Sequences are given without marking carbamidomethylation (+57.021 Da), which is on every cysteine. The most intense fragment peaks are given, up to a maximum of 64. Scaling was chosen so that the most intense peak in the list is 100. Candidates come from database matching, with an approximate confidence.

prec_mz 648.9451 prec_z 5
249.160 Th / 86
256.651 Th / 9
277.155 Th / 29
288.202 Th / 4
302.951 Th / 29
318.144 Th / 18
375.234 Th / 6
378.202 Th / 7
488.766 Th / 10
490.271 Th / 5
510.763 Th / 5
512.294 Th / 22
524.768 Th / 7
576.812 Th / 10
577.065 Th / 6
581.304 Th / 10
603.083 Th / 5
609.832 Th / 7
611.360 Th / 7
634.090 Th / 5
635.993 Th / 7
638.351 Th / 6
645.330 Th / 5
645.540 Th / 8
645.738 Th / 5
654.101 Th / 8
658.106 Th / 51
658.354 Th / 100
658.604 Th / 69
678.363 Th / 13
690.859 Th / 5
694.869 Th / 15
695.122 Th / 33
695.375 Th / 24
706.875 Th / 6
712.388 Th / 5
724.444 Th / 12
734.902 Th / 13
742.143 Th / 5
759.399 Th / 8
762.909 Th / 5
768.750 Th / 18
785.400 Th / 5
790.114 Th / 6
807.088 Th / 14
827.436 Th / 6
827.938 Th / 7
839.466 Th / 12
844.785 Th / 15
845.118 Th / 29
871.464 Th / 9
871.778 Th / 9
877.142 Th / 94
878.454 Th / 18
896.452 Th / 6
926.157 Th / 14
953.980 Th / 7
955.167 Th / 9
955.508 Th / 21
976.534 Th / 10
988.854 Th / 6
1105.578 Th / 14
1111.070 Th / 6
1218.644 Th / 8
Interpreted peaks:
y3 +VTR: 375.234
y4 +H: 512.294
y4 2+: 256.651
y5 +V: 611.360
y6 +L: 724.444
y7 +D: 839.466
y8 +H: 976.534
y8 2+: 488.766
y9 +E: 1105.578
y10 +L: 1218.644
y10 2+: 609.832
y11 2+ +H: 678.363
y12 2+ +L: 734.902
y12 3+: 490.271
y19 3+: 768.750
y20 3+ +D: 807.088
y21 3+ +I: 844.785
y22 3+ +P: 877.142
y23 3+ +F: 926.157
y24 3+ +S: 955.167
y25 3+ +T: 988.854
b2 +YL: 277.155
b3 +T: 378.202
a2: 249.160
prec-NH3 5+: 645.540
prec-NH3 5+ 13C: 645.738
y21 3+ 13C: 845.118
y24 3+ 13C: 955.508
Likeliest peptide: YLTSFPIDDRVQSHILHLEHDLVHVTR
Confidence in the match: firm, 99%
Error: +1.6 ppm | Cleavages seen: 17 of 26 | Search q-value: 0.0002 | Protein match: Major centromere autoantigen B (CENPB, P07199) | Position in protein: 557-583 | Species: Homo sapiens | Order not shown by the fragments: Y1-L2, D9-I15, V25-R27

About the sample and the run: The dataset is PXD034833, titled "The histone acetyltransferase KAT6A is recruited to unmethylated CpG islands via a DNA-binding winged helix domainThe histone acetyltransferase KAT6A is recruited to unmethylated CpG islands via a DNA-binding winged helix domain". Species of origin: Homo sapiens. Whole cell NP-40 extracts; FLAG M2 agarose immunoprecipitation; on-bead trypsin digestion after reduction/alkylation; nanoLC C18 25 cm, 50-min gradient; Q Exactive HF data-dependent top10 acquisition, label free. The sample: strain: HEK293; material: cells; extract: FLAG immunoprecipitation. The digest was prepared with trypsin. Spectra were acquired by HCD fragmentation; the instrument was Q Exactive HF.